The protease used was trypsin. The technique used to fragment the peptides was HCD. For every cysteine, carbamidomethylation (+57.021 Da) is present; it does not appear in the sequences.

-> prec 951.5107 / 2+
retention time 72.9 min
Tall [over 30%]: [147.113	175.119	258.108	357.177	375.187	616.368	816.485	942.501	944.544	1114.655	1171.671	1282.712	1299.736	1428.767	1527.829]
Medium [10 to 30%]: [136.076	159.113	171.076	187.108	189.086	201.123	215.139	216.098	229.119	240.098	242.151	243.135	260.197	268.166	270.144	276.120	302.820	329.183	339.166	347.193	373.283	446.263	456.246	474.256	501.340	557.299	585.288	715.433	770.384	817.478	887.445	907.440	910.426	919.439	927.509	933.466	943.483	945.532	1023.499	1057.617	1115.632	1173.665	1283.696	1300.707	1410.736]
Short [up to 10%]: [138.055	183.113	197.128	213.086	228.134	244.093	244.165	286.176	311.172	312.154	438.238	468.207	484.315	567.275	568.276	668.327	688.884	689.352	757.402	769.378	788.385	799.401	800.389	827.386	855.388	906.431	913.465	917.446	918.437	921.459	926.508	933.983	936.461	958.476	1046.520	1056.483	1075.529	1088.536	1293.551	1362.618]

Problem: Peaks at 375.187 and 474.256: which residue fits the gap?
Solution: The gap comes to 99.069. The residue that fits is valine (V), residue mass 99.068.

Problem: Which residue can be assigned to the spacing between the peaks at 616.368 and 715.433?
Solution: Gap: 99.065 | Match: valine (V) | Residue mass: 99.068

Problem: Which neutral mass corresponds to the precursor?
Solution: 1901.007 Da, i.e. (m/z − 1.00728) × 2.

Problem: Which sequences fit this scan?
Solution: STSVVEQGGIQTVDQLIK - 0.99

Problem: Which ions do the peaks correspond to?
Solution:
147.113 y1
159.113 SV-28 internal
171.076 b2-18
183.113 TV-18 internal
187.108 SV internal
189.086 b2
201.123 TV internal
216.098 DQ-28 internal
228.134 GGI internal
229.119 VE internal
242.151 IQ internal
244.093 DQ internal
258.108 b3-18
260.197 y2
268.166 SVV-18 internal
276.120 b3
286.176 SVV internal
311.172 QTV-18 internal
329.183 QTV internal
347.193 a4
357.177 b4-18
373.283 y3
375.187 b4
446.263 a5
456.246 b5-18
474.256 b5
484.315 y4-17
501.340 y4
585.288 b6-18
616.368 y5
715.433 y6
788.385 b8
816.485 y7
827.386 b9-18
927.509 y8-17
942.501 p-18(2+)
944.544 y8
958.476 b10
1057.617 y9
1114.655 y10
1171.671 y11
1282.712 y12-17
1299.736 y12
1410.736 y13-18
1428.767 y13
1527.829 y14

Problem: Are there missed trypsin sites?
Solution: No missed cleavages.